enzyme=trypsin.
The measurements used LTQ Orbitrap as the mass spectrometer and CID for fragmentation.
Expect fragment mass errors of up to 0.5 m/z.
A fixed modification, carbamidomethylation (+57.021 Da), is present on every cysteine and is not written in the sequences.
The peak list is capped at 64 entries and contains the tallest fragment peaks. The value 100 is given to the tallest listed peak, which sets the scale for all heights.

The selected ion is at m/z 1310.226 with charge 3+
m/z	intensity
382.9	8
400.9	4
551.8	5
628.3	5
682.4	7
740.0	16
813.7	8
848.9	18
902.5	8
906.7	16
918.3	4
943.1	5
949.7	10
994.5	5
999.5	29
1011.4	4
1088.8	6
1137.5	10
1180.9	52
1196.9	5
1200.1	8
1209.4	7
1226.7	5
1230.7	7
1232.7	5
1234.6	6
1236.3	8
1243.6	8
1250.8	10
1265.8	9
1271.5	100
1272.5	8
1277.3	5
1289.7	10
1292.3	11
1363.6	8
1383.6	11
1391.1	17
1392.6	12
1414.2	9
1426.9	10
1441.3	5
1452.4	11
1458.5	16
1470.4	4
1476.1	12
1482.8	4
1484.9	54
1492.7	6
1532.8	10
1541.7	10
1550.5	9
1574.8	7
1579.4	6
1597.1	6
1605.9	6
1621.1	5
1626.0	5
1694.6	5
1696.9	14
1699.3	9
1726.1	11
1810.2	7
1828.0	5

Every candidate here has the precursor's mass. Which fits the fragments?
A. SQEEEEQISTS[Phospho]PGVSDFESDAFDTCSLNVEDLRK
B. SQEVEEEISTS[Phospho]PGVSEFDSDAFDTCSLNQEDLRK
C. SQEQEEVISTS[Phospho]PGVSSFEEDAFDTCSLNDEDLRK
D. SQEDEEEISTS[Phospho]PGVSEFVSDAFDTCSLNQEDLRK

SQEDEEEISTS[Phospho]PGVSEFVSDAFDTCSLNQEDLRK, labeled D. Compare the matched b and y ions: 3 for A, 12 for B, 4 for C and 20 for D.

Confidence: fairly confident
Peak assignments:
551.8  y9^2
682.4  y11^2
740.0  y12^2
813.7  y13^2
848.9  y14^2
902.5  y7
906.7  y15^2
999.5  y17^2
1137.5  y19^2
1180.9  y20^2
1230.7  y21^2
1234.6  b23-H3PO4^2
1363.6  y11
1391.1  y24^2
1392.6  y25-H3PO4^2
1414.2  b25^2
1452.4  b13-NH3
1476.1  y26-H2O^2
1484.9  y26^2
1492.7  y27-H3PO4^2
1532.8  y27-H2O^2
1541.7  y27^2
1550.5  b14-H2O
1696.9  y14